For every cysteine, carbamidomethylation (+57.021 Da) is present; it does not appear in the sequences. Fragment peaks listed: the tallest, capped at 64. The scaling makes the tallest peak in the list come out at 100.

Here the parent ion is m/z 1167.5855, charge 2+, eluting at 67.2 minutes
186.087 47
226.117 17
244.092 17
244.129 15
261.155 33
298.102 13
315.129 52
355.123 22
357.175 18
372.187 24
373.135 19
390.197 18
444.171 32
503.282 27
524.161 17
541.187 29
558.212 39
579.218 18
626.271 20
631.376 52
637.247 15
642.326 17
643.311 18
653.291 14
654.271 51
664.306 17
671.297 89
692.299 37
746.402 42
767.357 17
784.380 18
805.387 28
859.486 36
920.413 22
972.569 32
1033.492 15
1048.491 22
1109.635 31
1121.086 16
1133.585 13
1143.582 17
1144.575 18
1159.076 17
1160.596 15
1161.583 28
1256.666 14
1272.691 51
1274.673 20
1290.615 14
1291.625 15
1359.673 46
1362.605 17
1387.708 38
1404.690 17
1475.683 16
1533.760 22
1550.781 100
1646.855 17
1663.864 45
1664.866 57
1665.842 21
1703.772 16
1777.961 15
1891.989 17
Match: NAEENLIYDYHLIDKLENK (confidence 99%)
PTMs: none; Monoisotopic mass: 2333.1539 Da; Error: +1.1 ppm; Intensity explained: 67%; Bonds covered: 16 of 18; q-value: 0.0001; Taxon: Homo sapiens; Neutral mass: 2333.156 Da
What each peak is:
186.087 47 b2+
226.117 17 ?
244.092 17 int(EN)
244.129 15 y2-NH3+
261.155 33 y2+
298.102 13 b3-NH3+
315.129 52 b3+
355.123 22 int(EEN-H2O)
357.175 18 int(ENL)
372.187 24 y3-H2O+
373.135 19 int(EEN)
390.197 18 y3+
444.171 32 b4+
503.282 27 y4+
524.161 17 ?
541.187 29 b5-NH3+
558.212 39 b5+
579.218 18 int(YDYH)
626.271 20 ?
631.376 52 y5+
637.247 15 ?
642.326 17 ?
643.311 18 ?
653.291 14 b6-H2O+
654.271 51 b6-NH3+
664.306 17 ?
671.297 89 b6+
692.299 37 ?
746.402 42 y6+
767.357 17 b7-NH3+
784.380 18 b7+
805.387 28 ?
859.486 36 y7+
920.413 22 ?
972.569 32 y8+
1033.492 15 ?
1048.491 22 ?
1109.635 31 y9+
1121.086 16 ?
1133.585 13 ?
1143.582 17 ?
1144.575 18 ?
1159.076 17 parent-NH3++
1160.596 15 ?
1161.583 28 ?
1256.666 14 ?
1272.691 51 y10+
1274.673 20 ?
1290.615 14 ?
1291.625 15 ?
1359.673 46 ?
1362.605 17 ?
1387.708 38 y11+
1404.690 17 ?
1475.683 16 b12+
1533.760 22 y12-NH3+
1550.781 100 y12+
1646.855 17 ?
1663.864 45 y13+
1664.866 57 y13+ M+1
1665.842 21 ?
1703.772 16 b14+
1777.961 15 ?
1891.989 17 ?

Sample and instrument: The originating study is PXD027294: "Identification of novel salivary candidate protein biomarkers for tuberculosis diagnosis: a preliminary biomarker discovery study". Species of origin: Homo sapiens. Sample conditions: material: saliva. The proteins underwent trypsin digestion. For these measurements the instrument was Q Exactive and fragmentation was done by HCD.